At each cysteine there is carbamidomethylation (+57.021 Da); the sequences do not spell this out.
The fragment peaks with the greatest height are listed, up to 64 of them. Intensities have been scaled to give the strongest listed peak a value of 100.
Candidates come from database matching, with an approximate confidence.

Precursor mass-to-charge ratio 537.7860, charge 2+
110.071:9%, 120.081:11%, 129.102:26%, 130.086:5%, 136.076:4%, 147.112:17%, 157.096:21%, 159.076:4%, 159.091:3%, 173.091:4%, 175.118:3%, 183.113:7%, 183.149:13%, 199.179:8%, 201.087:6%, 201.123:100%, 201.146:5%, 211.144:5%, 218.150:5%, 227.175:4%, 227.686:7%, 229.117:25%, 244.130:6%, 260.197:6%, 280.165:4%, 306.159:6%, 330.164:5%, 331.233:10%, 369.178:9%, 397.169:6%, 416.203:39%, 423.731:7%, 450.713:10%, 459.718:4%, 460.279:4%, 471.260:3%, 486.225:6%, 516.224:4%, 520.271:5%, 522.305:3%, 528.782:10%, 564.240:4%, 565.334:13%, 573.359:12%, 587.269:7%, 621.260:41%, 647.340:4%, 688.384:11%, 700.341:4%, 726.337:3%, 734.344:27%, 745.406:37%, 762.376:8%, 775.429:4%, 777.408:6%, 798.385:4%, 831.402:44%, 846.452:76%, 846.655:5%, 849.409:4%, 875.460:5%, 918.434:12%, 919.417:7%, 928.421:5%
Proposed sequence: DLTGDLEALK
Estimated probability: 99%
Modifications: none
Calculated monoisotopic mass: 1073.5605 Da
Mass error: -2.8 ppm
Backbone bonds with an ion: 8 of 9
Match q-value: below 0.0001
Protein's organism: Homo sapiens
Measured neutral mass: 1073.557 Da
Specificity: one end was not made by the enzyme
Residues the ladder does not order: D1-L2
Ion assignments: a2 (201.123), y8 (846.452), y7 (745.406), y1-H2O (129.102), b2 (229.117), y1 (147.112), y5 (573.359), y6 (688.384), y3 (331.233), prec-H2O++ (528.782), b4-H2O (369.178), y8++ (423.731), y2 (260.197), internal-EA (201.087), y1-NH3 (130.086), b3 (330.164), internal-TG (159.076), y4 (460.279), internal-EA-CO (173.091)

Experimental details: The biological source of the sample is Homo sapiens. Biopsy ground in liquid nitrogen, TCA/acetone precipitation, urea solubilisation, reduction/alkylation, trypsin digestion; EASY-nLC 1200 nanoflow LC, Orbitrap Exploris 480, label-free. For digestion, trypsin was used. Acquisition: HCD on Orbitrap Exploris 480.